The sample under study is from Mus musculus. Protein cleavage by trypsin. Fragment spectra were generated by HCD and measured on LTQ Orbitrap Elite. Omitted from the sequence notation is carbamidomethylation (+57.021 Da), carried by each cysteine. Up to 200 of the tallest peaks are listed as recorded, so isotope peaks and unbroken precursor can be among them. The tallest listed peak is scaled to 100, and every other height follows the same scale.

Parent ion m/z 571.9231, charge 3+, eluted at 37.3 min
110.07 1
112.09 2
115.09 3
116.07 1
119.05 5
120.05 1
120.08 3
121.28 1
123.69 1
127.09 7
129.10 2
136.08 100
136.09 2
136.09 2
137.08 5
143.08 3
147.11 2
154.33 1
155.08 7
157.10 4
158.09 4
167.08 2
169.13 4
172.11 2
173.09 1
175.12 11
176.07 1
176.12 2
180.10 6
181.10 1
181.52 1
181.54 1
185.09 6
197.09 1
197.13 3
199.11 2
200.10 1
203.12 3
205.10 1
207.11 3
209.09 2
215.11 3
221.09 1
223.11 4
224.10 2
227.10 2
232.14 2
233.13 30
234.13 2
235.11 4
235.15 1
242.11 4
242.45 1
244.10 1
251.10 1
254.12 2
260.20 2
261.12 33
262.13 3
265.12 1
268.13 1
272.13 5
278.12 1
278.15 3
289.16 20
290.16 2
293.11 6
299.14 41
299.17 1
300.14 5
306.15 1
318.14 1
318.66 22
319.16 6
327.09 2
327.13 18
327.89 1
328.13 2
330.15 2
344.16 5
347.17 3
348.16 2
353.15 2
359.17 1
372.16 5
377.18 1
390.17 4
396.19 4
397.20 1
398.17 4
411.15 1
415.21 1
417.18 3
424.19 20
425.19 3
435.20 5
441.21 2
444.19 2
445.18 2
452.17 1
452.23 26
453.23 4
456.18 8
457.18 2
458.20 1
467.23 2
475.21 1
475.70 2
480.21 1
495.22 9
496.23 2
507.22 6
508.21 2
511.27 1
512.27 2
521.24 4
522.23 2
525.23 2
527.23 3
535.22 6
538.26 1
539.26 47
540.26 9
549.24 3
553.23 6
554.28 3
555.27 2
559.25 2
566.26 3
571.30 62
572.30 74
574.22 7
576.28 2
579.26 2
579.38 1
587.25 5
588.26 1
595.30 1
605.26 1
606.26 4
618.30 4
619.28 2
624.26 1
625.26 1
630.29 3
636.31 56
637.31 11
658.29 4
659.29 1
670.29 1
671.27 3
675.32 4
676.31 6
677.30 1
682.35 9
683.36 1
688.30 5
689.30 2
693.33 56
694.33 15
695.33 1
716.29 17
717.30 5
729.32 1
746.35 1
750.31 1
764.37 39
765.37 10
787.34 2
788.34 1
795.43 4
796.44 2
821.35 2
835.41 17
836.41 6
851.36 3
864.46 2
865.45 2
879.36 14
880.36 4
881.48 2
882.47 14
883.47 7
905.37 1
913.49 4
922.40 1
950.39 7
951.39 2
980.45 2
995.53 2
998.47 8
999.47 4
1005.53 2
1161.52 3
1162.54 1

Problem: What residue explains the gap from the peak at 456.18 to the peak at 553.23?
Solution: Between the peaks lies a gap of 97.05, matching proline (P), for which the residue mass is 97.05.

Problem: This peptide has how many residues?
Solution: Residues: 15.

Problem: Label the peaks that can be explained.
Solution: 175.12 [y1 +R], 232.14 [y2 +G], 289.16 [y3 +G], 452.23 [y4 +Y], 539.26 [y5 +S], 636.31 [y6 +P], 318.66 [y6++], 693.33 [y7 +G], 347.17 [y7++], 764.37 [y8 +A], 835.41 [y9 +A], 998.47 [y10 +Y], 1161.52 [y11 +Y], 327.13 [b2 +YY], 456.18 [b3 +E], 553.23 [b4 +P], 716.29 [b5 +Y], 879.36 [b6 +Y], 950.39 [b7 +A], 158.09 [y1-NH3], 215.11 [y2-NH3], 272.13 [y3-NH3], 435.20 [y4-NH3], 521.24 [y5-H2O], 522.23 [y5-NH3], 261.12 [y5-H2O++], 618.30 [y6-H2O], 619.28 [y6-NH3], 675.32 [y7-H2O], 676.31 [y7-NH3], 746.35 [y8-H2O], 980.45 [y10-H2O], 535.22 [b4-H2O], 299.14 [a2], 525.23 [a4], 688.30 [a5], 851.36 [a6], 922.40 [a7], 115.09 [AA-CO internal], 127.09 [GP-CO internal], 143.08 [AA internal], 155.08 [GP internal], 157.10 [PS-CO internal], 167.08 [PS-H2O internal], 185.09 [PS internal], 199.11 [EP-CO internal], 200.10 [AAG internal], 207.11 [YA-CO internal], 209.09 [EP-H2O internal], 221.09 [YG internal], 223.11 [SY-CO internal], 224.10 [GPS-H2O internal], 227.10 [EP internal], 235.11 [YA internal], 242.11 [GPS internal], 251.10 [SY internal], 265.12 [YE-CO internal], 293.11 [YE internal], 306.15 [YAA internal], 372.16 [YEP-H2O internal], 390.17 [YEP internal], 398.17 [YYA internal], 424.19 [PYY internal], 495.22 [PYYA internal], 566.26 [PYYAA internal], 112.09 [imm(R-NH3)], 136.08 [imm(Y)], 137.08 [imm(Y) iso1], 176.12 [y1 iso1], 290.16 [y3 iso1], 300.14 [a2 iso1], 319.16 [y6++ iso1], 328.13 [b2 iso1], 425.19 [PYY internal iso1], 453.23 [y4 iso1], 457.18 [b3 iso1], 496.23 [PYYA internal iso1], 540.26 [y5 iso1], 637.31 [y6 iso1], 689.30 [a5 iso1], 694.33 [y7 iso1], 717.30 [b5 iso1], 765.37 [y8 iso1], 836.41 [y9 iso1], 880.36 [b6 iso1], 951.39 [b7 iso1], 999.47 [y10 iso1], 1162.54 [y11 iso1]

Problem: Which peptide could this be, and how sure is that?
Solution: YYEPYYAAGPSYGGR, very high

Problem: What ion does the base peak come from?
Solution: Identity of m/z 136.08: imm(Y) - the immonium ion of tyrosine.